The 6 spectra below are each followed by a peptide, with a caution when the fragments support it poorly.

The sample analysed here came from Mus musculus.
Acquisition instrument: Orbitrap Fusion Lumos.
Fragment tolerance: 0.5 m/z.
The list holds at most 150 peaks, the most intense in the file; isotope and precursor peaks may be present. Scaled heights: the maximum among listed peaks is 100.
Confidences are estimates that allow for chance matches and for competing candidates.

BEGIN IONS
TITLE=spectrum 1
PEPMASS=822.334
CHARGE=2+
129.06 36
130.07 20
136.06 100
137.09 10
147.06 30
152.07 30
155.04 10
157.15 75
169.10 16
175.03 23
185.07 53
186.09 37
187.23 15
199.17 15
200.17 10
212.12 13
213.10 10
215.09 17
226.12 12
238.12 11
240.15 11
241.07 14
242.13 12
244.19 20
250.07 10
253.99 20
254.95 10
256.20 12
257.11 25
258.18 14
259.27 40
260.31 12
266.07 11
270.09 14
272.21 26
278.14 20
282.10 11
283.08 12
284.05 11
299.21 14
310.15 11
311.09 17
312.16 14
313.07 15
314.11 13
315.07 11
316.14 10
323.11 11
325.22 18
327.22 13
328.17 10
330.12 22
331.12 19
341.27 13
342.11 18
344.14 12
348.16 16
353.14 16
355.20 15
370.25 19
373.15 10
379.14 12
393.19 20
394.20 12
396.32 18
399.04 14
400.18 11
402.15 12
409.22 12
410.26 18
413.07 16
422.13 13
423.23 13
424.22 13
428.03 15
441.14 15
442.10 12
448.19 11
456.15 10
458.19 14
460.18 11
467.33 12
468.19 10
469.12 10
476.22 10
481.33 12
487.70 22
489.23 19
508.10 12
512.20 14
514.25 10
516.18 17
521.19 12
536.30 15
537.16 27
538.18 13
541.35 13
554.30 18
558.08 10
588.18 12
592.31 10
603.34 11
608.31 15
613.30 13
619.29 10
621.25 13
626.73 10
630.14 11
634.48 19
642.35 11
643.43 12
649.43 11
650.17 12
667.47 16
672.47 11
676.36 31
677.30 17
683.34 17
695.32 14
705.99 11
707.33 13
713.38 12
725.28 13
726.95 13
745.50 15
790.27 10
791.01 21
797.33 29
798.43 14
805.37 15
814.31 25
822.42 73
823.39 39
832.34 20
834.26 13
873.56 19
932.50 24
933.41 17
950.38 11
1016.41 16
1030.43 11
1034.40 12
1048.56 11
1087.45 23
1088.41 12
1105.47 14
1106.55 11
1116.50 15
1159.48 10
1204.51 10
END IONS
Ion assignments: y1 = 147.06, y2 = 278.14, y3 = 393.19, y5 = 619.29, y6 = 676.36, b2 = 185.07, b4 = 370.25, b5 = 441.14, b6 = 512.20, y1-18 = 129.06, y8-98 = 832.34, y10-98 = 1034.40, b4-17 = 353.14, b5-17 = 424.22, a2 = 157.15, y11-98 or b12-17 = 1105.47, y6 M+1 = 677.30
Candidates:
1. ALGQAASDSS[+79.9663]GPEDMK (0.60)
2. ALGQAASDS[+79.9663]SGPEDMK (0.30)
3. ALGQAAS[+79.9663]DSSGPEDMK (0.10)

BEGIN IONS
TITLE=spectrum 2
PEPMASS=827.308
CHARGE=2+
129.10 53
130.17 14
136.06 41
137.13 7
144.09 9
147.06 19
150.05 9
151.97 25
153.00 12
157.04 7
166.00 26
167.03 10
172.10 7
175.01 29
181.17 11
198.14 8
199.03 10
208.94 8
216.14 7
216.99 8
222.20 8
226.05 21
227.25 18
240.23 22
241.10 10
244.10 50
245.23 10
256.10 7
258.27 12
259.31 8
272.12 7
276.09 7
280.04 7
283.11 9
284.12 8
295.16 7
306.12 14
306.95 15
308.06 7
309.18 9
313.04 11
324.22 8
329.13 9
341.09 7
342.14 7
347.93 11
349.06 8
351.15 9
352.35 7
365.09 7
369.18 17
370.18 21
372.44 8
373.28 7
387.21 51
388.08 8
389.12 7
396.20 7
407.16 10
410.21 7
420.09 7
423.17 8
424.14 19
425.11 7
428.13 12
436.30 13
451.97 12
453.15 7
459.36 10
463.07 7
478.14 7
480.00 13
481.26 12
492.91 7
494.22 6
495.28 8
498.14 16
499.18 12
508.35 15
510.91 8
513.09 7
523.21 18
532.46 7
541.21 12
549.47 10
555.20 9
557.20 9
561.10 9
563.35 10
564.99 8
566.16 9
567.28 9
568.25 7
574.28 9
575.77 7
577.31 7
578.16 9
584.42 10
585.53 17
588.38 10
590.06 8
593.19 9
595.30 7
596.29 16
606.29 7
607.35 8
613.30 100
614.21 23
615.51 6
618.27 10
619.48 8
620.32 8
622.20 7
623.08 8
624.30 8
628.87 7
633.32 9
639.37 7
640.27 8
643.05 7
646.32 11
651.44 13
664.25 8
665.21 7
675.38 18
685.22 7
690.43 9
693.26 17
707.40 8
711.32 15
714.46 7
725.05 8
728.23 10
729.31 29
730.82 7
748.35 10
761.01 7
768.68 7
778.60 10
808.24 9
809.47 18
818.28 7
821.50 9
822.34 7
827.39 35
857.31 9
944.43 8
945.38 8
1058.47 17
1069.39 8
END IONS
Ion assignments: y1 = 175.01, y3 = 387.21, y5 = 613.30, y6 = 728.23, y7 = 857.31, y8 = 944.43, y9 = 1058.47, b2 = 172.10, y3-17 = 370.18, y5-18 = 595.30, y6-17 = 711.32, b3-17 = 283.11, b5-18 = 578.16, b6-17 = 693.26, a2 = 144.09, b4-98 or y3-18 = 369.18, b5-98 or y4-18 = 498.14, b5 or y5-17 = 596.29, y3 M+1 = 388.08, y5 M+1 = 614.21
Candidates:
1. GNQS[+79.9663]ENSEDPEPDR (0.99)
Calculated monoisotopic mass: 1652.5952 Da

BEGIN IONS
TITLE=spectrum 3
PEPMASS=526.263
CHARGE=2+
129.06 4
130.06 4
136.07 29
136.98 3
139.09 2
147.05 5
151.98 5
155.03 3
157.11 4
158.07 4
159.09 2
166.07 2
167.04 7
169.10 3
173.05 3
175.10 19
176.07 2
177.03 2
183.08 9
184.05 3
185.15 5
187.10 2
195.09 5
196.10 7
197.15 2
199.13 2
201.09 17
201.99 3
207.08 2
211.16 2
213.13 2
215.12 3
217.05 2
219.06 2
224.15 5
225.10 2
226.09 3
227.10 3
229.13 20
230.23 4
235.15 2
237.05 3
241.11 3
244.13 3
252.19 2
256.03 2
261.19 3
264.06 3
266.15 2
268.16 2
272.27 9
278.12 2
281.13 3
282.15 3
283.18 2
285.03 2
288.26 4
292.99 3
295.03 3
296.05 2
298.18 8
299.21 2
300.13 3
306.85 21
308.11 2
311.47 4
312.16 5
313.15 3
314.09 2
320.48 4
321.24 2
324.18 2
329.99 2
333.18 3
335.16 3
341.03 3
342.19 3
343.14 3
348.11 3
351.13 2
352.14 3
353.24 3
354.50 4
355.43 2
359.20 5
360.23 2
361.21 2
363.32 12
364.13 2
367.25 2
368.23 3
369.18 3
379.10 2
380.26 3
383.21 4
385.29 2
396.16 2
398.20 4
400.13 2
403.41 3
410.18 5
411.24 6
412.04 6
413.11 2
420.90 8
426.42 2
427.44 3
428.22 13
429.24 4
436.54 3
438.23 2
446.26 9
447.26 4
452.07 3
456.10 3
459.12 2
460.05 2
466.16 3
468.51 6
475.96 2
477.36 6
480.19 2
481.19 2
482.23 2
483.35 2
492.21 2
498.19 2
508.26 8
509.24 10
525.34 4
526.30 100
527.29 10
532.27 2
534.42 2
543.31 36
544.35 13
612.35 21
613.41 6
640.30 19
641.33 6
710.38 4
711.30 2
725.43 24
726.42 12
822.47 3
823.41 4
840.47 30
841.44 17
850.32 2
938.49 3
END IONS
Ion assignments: y1 = 175.10, y2 = 288.26, y3 = 359.20, y4 = 446.26, y5 = 543.31, y5^2+ = 272.27, y6 = 710.38, y7 = 823.41, y8 = 938.49, b2 = 229.13, b3 = 342.19, b4 = 509.24, y1-18 = 157.11, y6-98 = 612.35, y6-98^2+ = 306.85, y7-98 = 725.43, y7-98^2+ = 363.32, y8-98 = 840.47, b2-18 = 211.16, b3-18 = 324.18, b4-98 = 411.24, b5-98 = 508.26, a2 = 201.09, p-98^2+ = 477.36, y5 M+1 = 544.35, y6-98 M+1 = 613.41, y6 M+1 = 711.30, y7-98 M+1 = 726.42, y8-98 M+1 = 841.44
Candidates:
1. IDIS[+79.9663]PSALR (0.99)
Calculated monoisotopic mass: 1050.5111 Da

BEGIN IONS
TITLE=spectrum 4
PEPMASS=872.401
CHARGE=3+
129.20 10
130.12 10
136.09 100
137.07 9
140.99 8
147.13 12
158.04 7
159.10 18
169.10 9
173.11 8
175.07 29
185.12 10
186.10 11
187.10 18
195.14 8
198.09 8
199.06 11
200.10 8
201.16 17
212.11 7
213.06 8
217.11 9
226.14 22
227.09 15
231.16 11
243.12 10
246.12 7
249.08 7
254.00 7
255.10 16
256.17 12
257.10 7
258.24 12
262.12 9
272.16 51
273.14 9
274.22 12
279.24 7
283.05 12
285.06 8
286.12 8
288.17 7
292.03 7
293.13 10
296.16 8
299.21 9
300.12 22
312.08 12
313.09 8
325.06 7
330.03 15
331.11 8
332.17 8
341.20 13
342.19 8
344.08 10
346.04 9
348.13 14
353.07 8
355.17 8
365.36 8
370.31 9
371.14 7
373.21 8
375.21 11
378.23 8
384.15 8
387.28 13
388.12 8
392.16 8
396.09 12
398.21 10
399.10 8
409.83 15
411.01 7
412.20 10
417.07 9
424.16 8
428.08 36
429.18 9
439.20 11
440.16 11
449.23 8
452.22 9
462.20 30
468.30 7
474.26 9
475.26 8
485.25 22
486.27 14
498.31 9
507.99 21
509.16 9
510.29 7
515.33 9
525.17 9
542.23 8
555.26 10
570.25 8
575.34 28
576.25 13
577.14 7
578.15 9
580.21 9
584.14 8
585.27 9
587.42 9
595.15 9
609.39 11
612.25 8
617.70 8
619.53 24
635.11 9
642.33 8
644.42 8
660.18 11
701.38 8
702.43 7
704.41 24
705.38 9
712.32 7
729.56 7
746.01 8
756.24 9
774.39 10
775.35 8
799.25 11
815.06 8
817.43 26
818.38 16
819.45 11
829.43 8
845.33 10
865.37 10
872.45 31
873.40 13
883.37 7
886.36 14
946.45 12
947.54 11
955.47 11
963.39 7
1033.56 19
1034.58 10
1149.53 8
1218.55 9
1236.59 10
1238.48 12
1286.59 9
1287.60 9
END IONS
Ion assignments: y1 = 175.07, y2 = 274.22, y3 = 375.21, y4 = 462.20, y5 = 575.34, y5^2+ = 288.17, y6 = 704.41, y7 = 817.43, y8 = 946.45, y9 = 1033.56, b2 = 300.12, y1-17 = 158.04, a2 = 272.16, y5 M+1 = 576.25, y6 M+1 = 705.38, y7 M+1 = 818.38, y9 M+1 = 1034.58
Candidates:
1. WILSSAAPQGSDSS[+79.9663]DSELELSTVR (0.30)
2. WILSSAAPQGS[+79.9663]DSSDSELELSTVR (0.25)
3. WILSSAAPQGSDS[+79.9663]SDSELELSTVR (0.20)
4. WILS[+79.9663]SAAPQGSDSSDSELELSTVR (0.10)

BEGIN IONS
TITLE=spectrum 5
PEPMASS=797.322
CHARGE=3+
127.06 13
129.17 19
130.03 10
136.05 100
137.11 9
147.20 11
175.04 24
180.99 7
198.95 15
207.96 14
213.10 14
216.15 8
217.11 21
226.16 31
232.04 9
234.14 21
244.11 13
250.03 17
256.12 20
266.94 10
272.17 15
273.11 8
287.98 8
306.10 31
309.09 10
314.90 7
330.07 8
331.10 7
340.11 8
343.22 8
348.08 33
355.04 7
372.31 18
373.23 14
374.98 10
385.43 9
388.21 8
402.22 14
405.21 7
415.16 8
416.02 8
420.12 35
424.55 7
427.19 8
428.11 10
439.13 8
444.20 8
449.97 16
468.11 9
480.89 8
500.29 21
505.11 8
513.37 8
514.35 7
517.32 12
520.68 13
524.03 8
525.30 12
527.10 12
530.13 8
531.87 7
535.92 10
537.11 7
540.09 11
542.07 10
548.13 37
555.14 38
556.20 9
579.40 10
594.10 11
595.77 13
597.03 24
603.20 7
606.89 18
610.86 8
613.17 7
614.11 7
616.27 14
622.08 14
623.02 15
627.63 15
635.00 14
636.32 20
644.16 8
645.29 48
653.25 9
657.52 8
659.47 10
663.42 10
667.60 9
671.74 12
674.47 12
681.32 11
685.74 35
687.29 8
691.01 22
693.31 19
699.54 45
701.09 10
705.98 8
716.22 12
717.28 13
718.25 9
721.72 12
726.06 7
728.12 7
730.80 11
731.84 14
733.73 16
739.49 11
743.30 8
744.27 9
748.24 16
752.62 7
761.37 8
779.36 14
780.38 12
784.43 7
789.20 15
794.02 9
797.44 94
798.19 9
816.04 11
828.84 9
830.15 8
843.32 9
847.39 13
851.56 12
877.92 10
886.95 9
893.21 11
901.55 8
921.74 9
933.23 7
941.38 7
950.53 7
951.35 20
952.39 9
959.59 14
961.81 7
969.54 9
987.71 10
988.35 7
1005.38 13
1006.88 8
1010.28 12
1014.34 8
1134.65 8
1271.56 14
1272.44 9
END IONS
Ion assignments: y1 = 147.20, y2 = 234.14, y4 = 500.29, y6 = 743.30, b12^2+ = 644.16, y4-98 = 402.22, y5-98 = 517.32, y6-98 = 645.29, y8-98 = 847.39, y11-98 = 1134.65, b2-18 = 127.06, b3-18 = 256.12, y12^2+ or y13-98^2+ = 685.74
Candidates:
1. GSETDTDSEVHESASDKDS[+79.9663]VSK (0.65)
2. GSETDTDSEVHESAS[+79.9663]DKDSVSK (0.20)
3. GSETDTDSEVHES[+79.9663]ASDKDSVSK (0.05)
4. GSETDTDSEVHESASDKDSVS[+79.9663]K (0.05)

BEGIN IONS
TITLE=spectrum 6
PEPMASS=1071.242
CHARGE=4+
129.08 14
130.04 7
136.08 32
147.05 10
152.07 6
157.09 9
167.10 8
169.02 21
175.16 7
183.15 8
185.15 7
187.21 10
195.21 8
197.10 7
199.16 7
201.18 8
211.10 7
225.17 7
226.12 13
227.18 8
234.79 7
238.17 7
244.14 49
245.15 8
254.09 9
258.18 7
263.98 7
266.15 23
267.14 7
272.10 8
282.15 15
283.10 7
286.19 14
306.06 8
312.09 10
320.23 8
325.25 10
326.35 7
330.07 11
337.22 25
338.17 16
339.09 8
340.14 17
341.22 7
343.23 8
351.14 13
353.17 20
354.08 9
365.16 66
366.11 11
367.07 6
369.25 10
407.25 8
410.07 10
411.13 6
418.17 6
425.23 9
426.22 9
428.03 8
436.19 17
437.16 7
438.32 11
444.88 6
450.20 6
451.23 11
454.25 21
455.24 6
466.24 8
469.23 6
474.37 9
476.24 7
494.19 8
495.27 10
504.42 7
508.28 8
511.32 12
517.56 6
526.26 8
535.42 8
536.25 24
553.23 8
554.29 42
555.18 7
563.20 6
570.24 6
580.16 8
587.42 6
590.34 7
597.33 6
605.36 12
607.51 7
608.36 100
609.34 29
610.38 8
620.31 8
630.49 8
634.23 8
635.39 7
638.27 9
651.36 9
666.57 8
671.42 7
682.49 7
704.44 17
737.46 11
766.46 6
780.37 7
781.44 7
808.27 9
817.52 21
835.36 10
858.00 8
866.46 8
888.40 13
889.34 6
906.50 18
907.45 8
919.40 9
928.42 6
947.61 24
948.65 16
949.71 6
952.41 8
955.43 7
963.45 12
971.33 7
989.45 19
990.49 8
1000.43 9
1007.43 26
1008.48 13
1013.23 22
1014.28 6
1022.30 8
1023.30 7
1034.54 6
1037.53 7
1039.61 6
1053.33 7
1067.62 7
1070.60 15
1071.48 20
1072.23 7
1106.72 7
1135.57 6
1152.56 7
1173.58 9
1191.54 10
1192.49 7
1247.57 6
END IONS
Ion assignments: none
Candidates: no reliable match